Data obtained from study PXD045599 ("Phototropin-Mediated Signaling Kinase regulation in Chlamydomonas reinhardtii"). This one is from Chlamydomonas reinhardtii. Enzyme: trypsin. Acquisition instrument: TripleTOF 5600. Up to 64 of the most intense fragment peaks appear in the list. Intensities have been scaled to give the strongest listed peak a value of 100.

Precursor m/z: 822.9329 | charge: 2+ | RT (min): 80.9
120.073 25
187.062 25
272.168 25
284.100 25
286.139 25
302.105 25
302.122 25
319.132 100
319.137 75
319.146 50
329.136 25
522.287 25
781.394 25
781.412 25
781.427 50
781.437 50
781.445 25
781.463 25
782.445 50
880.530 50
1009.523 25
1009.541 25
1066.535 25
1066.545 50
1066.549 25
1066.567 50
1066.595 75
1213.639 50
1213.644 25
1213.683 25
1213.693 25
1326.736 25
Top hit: NGFLFGEVPINGQPR, 90%
Theoretical neutral mass: 1643.8420 Da
Error: +5.6 ppm
Explained intensity: 28%
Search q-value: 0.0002
Precursor neutral mass: 1643.851 Da
Marked peaks:
b3: 319.137
y7: 781.427
y10: 1066.567
y11: 1213.639
y2: 272.168
internal GEV: 286.139
y9: 1009.541
y12: 1326.736